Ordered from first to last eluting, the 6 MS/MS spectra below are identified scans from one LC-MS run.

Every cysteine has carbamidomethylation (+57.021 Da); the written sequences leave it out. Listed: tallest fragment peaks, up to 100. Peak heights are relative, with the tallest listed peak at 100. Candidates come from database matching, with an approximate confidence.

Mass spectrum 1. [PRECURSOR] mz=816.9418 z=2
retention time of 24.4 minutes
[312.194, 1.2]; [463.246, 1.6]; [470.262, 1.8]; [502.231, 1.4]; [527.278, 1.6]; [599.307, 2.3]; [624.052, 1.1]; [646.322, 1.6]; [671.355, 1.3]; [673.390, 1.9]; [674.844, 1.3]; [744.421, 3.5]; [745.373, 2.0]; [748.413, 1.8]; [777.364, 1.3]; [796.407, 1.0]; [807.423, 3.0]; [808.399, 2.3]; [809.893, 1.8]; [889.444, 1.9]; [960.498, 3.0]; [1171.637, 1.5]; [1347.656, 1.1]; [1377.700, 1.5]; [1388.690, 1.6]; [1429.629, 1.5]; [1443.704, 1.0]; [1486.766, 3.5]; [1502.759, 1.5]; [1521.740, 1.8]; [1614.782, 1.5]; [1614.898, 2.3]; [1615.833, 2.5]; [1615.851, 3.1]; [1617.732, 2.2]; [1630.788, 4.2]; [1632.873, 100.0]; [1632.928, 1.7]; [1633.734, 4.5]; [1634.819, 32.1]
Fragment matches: 463.246 is y4, 673.390 is y6, 744.421 is y7, 671.355 is y13²⁺, 889.444 is b8, 960.498 is b9, 1486.766 is b14, 502.231 is b5-H2O
Proposed peptide: KYGGNQQLAPITNTK
Confidence in the match: probable
Other possibilities: none in contention
Elemental formula: C71H117N21O23 | Error: +3.6 ppm | Species: Chryseobacterium nematophagum | Precursor neutral mass: 1631.869 Da

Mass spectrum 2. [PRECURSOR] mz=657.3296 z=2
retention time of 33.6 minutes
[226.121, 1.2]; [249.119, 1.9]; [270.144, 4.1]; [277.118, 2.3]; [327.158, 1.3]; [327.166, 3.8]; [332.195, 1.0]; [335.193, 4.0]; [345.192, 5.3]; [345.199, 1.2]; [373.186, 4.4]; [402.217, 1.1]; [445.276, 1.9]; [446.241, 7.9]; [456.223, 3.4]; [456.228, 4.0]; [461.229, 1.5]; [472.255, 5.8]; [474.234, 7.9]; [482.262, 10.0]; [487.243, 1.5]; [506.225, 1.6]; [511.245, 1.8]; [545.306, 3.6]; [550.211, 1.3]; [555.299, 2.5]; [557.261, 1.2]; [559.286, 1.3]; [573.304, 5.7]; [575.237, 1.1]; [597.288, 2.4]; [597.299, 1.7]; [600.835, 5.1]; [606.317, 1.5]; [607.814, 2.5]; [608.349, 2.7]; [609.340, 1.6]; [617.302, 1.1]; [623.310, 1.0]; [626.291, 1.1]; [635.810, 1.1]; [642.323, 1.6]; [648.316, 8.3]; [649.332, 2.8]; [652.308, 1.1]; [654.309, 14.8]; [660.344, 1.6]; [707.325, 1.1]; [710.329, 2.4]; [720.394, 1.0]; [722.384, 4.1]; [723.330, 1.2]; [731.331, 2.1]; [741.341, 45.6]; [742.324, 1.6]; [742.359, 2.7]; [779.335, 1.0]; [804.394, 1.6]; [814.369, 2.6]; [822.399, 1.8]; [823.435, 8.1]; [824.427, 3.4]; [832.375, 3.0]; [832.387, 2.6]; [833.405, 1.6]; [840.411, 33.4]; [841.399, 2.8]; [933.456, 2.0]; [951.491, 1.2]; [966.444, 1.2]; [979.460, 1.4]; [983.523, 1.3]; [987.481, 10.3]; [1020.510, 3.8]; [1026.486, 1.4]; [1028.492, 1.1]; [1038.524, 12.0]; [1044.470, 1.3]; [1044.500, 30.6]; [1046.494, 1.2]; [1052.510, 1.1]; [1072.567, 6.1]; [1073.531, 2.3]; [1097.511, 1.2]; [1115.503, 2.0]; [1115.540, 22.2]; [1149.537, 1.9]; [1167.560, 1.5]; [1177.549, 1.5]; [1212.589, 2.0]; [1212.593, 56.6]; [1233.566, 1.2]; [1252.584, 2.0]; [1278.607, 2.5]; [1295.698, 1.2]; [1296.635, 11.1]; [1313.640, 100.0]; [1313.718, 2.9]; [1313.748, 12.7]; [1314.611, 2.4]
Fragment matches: 335.193 is y3, 482.262 is y4, 597.288 is y5, 654.309 is y6, 741.341 is y7, 840.411 is y8, 987.481 is y9, 1044.500 is y10, 1115.540 is y11, 1212.589 is y12, 270.144 is b3, 327.166 is b4, 474.234 is b5, 573.304 is b6, 660.344 is b7, 832.387 is b9, 979.460 is b10, 723.330 is y7-H2O, 822.399 is y8-H2O, 1026.486 is y10-H2O, 456.223 is b5-H2O, 555.299 is b6-H2O, 642.323 is b7-H2O, 814.369 is b9-H2O, 446.241 is a5, 545.306 is a6, 804.394 is a9, 648.316 is p-H2O²⁺, 1313.640 is p, 226.121 is internal PAG, 373.186 is internal PAGF, 472.255 is internal PAGFV, 559.286 is internal PAGFVS
Proposed peptide: TPAGFVSGDFSTK
Confidence in the match: confident
Other possibilities: none in contention
Elemental formula: C59H88N14O20 | Error: +11.2 ppm | Species: Chryseobacterium nematophagum | Precursor neutral mass: 1312.645 Da

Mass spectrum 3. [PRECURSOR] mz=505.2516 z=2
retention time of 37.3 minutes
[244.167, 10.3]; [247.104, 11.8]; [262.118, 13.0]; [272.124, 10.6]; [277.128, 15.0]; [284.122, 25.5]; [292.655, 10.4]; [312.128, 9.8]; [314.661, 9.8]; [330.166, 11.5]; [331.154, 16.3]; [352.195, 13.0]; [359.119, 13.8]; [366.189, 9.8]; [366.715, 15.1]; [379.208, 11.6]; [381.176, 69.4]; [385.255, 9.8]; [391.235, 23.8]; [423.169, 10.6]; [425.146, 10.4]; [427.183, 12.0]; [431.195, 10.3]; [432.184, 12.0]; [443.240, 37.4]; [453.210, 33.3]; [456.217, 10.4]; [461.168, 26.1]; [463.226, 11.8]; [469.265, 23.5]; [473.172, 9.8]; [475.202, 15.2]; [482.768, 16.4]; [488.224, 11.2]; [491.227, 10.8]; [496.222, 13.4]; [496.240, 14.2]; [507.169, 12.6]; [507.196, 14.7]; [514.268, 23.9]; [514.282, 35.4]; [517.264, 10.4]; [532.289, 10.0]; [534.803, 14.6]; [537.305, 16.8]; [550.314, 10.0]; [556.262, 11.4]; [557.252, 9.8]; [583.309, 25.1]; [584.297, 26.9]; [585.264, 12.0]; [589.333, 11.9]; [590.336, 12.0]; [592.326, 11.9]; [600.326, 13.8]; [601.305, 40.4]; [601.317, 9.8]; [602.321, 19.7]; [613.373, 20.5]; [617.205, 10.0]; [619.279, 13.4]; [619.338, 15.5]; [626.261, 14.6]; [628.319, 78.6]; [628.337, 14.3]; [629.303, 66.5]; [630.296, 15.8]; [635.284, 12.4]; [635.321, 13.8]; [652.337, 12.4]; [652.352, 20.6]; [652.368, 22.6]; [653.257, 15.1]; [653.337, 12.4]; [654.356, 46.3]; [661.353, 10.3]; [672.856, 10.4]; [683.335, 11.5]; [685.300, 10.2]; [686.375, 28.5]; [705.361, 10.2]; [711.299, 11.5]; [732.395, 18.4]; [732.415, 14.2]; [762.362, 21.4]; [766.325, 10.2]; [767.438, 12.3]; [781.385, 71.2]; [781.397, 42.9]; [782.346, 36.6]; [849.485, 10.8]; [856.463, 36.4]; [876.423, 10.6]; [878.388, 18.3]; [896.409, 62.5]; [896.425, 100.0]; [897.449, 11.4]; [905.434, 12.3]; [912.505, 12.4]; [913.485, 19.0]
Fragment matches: 244.167 is y2, 391.235 is y3, 652.352 is y5, 781.385 is y6, 896.409 is y7, 619.279 is b5, 635.321 is y5-NH3, 878.388 is y7-H2O, 330.166 is a3, 496.240 is p-H2O²⁺
Proposed peptide: LDENFFPK
Confidence in the match: probable
Other possibilities: none in contention
Elemental formula: C48H68N10O14 | Error: -3.0 ppm | Precursor neutral mass: 1008.489 Da

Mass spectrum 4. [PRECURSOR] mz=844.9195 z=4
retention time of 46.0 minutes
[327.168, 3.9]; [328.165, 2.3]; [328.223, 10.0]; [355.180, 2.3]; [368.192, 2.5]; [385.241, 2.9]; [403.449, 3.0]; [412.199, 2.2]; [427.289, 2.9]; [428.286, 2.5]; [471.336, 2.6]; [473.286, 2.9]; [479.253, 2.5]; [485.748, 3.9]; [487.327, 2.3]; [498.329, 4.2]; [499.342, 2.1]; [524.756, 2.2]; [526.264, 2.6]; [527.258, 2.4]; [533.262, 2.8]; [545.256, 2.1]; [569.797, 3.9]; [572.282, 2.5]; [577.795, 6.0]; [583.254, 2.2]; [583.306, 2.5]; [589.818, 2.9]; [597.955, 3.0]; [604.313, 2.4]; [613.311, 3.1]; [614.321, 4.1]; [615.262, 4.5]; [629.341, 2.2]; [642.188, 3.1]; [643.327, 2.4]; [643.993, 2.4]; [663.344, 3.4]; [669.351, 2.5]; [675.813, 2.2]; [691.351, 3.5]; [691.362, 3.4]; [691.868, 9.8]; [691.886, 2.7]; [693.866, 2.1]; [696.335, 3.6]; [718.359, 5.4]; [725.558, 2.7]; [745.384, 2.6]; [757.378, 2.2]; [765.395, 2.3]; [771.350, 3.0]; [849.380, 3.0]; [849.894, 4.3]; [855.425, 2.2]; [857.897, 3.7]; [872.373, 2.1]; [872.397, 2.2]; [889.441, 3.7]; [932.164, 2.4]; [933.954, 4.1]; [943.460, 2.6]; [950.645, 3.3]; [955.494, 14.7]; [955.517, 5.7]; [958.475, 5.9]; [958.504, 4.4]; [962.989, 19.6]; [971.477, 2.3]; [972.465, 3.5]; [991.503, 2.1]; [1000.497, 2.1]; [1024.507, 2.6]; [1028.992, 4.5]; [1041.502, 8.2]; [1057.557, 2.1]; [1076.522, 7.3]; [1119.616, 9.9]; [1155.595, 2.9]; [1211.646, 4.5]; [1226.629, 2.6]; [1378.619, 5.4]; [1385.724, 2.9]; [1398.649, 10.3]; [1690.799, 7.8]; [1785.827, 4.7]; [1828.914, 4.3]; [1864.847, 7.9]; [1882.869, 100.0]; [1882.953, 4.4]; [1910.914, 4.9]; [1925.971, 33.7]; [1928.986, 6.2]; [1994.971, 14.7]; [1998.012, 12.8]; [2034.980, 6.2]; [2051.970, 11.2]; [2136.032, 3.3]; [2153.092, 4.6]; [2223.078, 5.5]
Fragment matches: 473.286 is y5, 718.359 is y7, 855.425 is y8, 1398.649 is y14, 857.897 is y17²⁺, 1785.827 is y18, 1882.869 is y19, 1076.522 is y22²⁺, 2223.078 is y23, 1041.502 is b10, 577.795 is b11²⁺, 613.311 is b12²⁺, 691.362 is b14²⁺, 849.380 is y17-NH3²⁺, 1864.847 is y19-H2O, 2034.980 is y21-H2O, 604.313 is b12-H2O²⁺
Proposed peptide: FPHTTLEASGLAVGLPAGQMGNSEVGHMNLGAGR
Confidence in the match: probable
Other possibilities: none in contention
Elemental formula: C144H230N44O46S2 | Error: +1.1 ppm | Species: Chryseobacterium nematophagum | Precursor neutral mass: 3375.649 Da

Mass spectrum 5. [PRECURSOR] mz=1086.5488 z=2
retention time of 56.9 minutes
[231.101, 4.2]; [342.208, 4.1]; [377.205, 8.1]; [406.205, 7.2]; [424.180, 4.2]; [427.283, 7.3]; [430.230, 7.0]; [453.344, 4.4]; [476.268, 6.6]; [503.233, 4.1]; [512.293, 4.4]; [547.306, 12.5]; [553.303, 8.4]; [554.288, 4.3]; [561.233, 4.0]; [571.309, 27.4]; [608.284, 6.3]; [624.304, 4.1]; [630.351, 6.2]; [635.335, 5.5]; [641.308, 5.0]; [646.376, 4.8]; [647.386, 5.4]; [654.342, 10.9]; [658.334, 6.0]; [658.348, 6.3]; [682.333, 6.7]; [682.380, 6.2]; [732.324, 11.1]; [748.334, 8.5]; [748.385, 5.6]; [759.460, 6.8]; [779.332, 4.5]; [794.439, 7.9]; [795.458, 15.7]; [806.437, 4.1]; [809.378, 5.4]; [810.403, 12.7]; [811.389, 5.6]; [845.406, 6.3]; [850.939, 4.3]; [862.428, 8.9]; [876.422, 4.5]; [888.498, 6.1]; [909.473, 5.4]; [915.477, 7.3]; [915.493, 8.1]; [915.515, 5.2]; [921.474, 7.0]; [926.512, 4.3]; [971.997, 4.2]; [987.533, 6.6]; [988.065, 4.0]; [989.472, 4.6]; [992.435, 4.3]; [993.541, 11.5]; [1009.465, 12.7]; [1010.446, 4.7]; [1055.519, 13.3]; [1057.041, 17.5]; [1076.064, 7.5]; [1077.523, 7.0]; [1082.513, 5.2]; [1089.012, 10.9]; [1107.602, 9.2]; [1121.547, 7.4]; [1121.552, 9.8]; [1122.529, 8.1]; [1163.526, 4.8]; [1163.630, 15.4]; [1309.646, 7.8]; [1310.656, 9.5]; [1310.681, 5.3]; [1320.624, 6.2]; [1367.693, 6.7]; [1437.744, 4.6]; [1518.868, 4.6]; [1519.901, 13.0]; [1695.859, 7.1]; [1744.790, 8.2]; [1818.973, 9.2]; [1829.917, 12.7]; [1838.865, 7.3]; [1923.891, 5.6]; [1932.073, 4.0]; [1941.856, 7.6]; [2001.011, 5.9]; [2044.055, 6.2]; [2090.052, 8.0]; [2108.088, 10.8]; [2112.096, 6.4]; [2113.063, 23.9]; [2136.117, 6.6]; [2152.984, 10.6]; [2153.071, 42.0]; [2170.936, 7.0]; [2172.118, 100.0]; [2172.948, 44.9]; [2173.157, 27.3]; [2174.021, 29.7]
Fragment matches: 377.205 is y3, 476.268 is y4, 547.306 is y5, 646.376 is y6, 759.460 is y7, 1163.630 is y11, 1310.656 is y12, 231.101 is b2, 571.309 is b5, 658.334 is b6, 862.428 is b8, 1009.465 is b9, 1163.526 is b11, 553.303 is b5-H2O, 554.288 is b5-NH3, 641.308 is b6-NH3, 845.406 is b8-NH3, 992.435 is b9-NH3, 1077.523 is p-H2O²⁺
Proposed peptide: TEINLSGFM[+15.9949]PGSYIVAVETK
Confidence in the match: confident
Other possibilities: none in contention
Elemental formula: C97H154N22O32S | Error: +0.5 ppm | Species: Chryseobacterium nematophagum | Precursor neutral mass: 2171.083 Da

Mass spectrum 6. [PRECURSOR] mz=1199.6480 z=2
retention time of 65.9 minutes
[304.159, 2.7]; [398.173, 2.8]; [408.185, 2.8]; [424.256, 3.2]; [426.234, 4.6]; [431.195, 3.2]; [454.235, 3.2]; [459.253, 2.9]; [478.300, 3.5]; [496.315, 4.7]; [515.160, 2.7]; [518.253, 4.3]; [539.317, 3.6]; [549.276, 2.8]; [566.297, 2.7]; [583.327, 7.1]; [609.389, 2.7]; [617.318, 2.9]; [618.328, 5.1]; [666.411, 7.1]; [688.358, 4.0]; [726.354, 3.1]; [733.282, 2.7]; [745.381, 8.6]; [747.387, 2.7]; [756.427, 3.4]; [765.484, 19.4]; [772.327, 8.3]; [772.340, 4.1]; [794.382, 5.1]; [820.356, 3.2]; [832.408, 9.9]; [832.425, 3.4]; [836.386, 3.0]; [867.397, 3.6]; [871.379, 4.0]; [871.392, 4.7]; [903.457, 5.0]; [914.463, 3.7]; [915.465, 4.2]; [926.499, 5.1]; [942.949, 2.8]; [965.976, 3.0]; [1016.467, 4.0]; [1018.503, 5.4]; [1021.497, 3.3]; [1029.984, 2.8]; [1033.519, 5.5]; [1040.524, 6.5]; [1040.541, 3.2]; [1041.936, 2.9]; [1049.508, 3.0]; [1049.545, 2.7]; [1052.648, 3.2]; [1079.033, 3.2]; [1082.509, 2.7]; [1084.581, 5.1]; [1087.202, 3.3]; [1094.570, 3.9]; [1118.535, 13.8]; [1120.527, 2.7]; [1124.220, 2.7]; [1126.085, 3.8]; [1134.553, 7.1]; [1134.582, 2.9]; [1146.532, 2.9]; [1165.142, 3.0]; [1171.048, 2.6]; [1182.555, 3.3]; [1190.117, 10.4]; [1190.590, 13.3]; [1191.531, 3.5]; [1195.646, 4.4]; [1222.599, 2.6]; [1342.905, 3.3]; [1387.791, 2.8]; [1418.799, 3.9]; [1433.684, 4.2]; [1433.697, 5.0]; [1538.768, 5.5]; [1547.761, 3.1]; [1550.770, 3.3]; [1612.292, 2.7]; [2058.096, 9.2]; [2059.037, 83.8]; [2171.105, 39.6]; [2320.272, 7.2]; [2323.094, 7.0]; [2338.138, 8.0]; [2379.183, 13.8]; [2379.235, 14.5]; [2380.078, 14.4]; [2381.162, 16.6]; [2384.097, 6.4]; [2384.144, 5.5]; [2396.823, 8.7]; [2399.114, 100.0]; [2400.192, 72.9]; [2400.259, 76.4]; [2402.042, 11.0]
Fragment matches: 304.159 is y2, 518.253 is y4, 617.318 is y5, 688.358 is y6, 745.381 is y7, 832.408 is y8, 903.457 is y9, 1118.535 is y12, 1433.684 is y15, 2059.037 is y22, 609.389 is b6, 666.411 is b7, 765.484 is b8, 1052.648 is b11, 1021.497 is y22-NH3²⁺, 1134.582 is y24-NH3²⁺, 426.234 is internal PTAGV
Proposed peptide: LILPTAGVSISDLTGGASGAVVDER
Confidence in the match: confident
Other possibilities: none in contention
Elemental formula: C103H176N28O37 | Error: +2.6 ppm | Species: Chryseobacterium nematophagum | Precursor neutral mass: 2397.281 Da

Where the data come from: Sample source (organism): Chryseobacterium nematophagum. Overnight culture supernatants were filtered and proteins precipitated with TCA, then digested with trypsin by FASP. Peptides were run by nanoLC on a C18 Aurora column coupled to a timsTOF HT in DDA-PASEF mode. Digest: trypsin. The data come from timsTOF HT.